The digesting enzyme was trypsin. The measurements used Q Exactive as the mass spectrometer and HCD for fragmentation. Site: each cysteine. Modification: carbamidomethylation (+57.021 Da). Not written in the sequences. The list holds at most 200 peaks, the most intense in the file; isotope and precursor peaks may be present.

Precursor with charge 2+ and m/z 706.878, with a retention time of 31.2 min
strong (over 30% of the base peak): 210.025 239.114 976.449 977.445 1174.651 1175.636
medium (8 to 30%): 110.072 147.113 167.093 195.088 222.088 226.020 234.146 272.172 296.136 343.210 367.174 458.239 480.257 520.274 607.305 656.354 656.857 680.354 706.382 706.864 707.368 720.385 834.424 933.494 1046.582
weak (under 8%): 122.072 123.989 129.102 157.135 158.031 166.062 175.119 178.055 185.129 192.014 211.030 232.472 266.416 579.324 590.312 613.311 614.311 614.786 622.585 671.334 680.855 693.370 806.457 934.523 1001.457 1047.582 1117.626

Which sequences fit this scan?
THGAIVNISSQASK
Estimated confidence: 99%
Other possibilities: n/a

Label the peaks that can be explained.
239.114: b2, 1174.651: y12, 195.088: internal-HG, 933.494: y9, 607.305: y6, 367.174: b4, 296.136: b3, 167.093: internal-HG-CO, 1046.582: y10, 656.354: y13++, 656.857: y13++ M+1, 834.424: y8, 234.146: y2, 110.072: imm H, 480.257: b5, 720.385: y7, 520.274: y5, 147.113: y1, 1117.626: y11, 1047.582: y10 M+1, 185.129: internal-AI, 157.135: internal-AI-CO, 579.324: b6, 590.312: b12++, 806.457: b8, 693.370: b7, 129.102: y1-H2O

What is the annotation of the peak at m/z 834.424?
m/z 834.424 is y8: the last 8 residues (NISSQASK), charge 1+.

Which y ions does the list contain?
y1, y2, y5, y6, y7, y8, y9, y10, y11, y12 and y13.

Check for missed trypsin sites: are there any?
None present.